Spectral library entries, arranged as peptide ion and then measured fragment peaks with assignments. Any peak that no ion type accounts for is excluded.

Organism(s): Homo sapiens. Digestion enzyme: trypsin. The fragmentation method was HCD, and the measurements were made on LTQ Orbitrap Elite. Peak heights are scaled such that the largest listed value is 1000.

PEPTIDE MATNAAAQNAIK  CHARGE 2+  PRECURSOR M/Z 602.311
129.102  129 y1-H2O;
130.086  93 y1-NH3;
147.113  257 y1;
158.092  87 int(NA-CO);
173.092  101 int(AT);
175.090  752 a2;
186.086  114 int(NA);
198.088  73 int(TN-H2O);
200.103  50 int(AQ);
203.085  512 b2;
216.098  284 int(TN);
243.107  48 int(QN);
257.125  60 int(NAA);
260.195  123 y2;
269.123  142 int(ATN-H2O);
286.122  67 b3-H2O;
287.135  264 int(ATN);
304.132  188 b3;
314.146  113 int(AQN);
331.233  81 y3;
358.172  140 int(ATNA);
385.180  134 int(AAQN);
400.162  74 b4-H2O;
401.149  85 b4-NH3;
428.253  46 y4-NH3;
445.277  216 y4;
471.201  50 b5-H2O;
472.187  53 b5-NH3;
489.210  126 b5;
527.789  46 y11-H2O++;
528.277  58 y11-NH3++;
556.309  101 y5-NH3;
573.334  192 y5;
644.373  795 y6;
698.375  53 y7-NH3;
715.409  1000 y7;
786.447  591 y8;
883.458  102 y9-NH3;
900.488  441 y9;
984.506  104 y10-NH3;
1001.543  324 y10;
1055.550  48 y11-NH3;
1072.576  128 y11
How sure: 99%

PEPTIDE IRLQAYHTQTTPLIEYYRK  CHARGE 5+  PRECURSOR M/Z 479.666
129.102  454 y1-H2O;
130.086  139 y1-NH3;
136.075  611 imm Y;
147.112  196 y1;
183.149  889 int(PL-CO);
211.144  562 int(PL);
253.166  203 b2-NH3;
270.192  238 b2;
315.173  127 y4++;
361.205  303 y8+++;
436.236  192 y6++;
441.749  238 b7++;
466.278  193 y3;
483.270  261 b8-H2O++;
492.277  372 b8++;
541.305  833 y8++;
547.298  273 b9-H2O++;
547.792  169 b9-NH3++;
556.305  415 b9++;
582.373  156 b5;
597.822  677 b10-H2O++;
606.829  215 b10++;
629.339  603 y4;
745.436  298 b6;
758.380  903 y5;
871.468  1000 y6;
984.547  335 y7
How sure: 99%

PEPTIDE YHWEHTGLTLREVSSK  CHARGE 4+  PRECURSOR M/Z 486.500
129.102  596 y1-H2O;
130.086  372 y1-NH3;
136.075  1000 imm Y;
147.112  274 y1;
159.091  212 imm W;
216.133  68 y2-H2O;
234.145  133 y2;
273.134  305 a2;
296.150  67 int(HW-CO);
301.129  734 b2;
321.175  117 y3;
324.144  143 int(HW);
377.156  137 b5++;
443.248  79 y12+++;
445.733  163 y15++++;
445.983  181 y15++++ 13C;
453.186  106 int(HWE);
460.262  93 y8++;
481.998  142 prec-H2O++++;
482.247  126 prec-NH3++++;
516.801  82 y9++;
545.319  372 y10++;
548.289  150 y14+++;
593.973  206 y15+++;
595.842  343 y11++;
616.245  95 b4;
655.366  185 y12-H2O++;
664.373  139 y12++;
719.883  75 y13-H2O++;
728.892  75 y13++;
818.477  65 y7;
919.525  118 y8;
1089.623  76 y10;
1190.674  72 y11
How sure: 99%